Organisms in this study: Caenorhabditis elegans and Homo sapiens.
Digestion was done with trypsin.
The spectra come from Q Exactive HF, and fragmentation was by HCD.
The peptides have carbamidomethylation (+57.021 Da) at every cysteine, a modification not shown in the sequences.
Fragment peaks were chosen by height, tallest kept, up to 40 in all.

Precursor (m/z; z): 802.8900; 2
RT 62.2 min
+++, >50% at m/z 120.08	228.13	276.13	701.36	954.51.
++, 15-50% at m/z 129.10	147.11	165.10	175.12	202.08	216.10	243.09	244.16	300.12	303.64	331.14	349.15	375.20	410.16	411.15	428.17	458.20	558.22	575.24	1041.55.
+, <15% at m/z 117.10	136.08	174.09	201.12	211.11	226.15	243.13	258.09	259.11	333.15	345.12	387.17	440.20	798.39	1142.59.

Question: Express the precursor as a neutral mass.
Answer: A neutral mass of 1603.765 Da follows from (m/z − 1.00728) × 2.

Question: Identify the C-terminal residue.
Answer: It is lysine (K).

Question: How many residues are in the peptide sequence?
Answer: Residues: 15.

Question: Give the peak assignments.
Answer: 120.08 is immonium F | 701.36 is y6 | 954.51 is y9 | 244.16 is y2 | 349.15 is b3 | 129.10 is y1-H2O | 202.08 is b2 | 1041.55 is y10 | 458.20 is int PCSL | 147.11 is y1 | 331.14 is b3-H2O | 174.09 is a2 | 345.12 is int PCS | 1142.59 is y11 | 226.15 is y2-H2O

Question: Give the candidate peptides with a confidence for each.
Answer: NSFNTSPGVPCSLPK (high)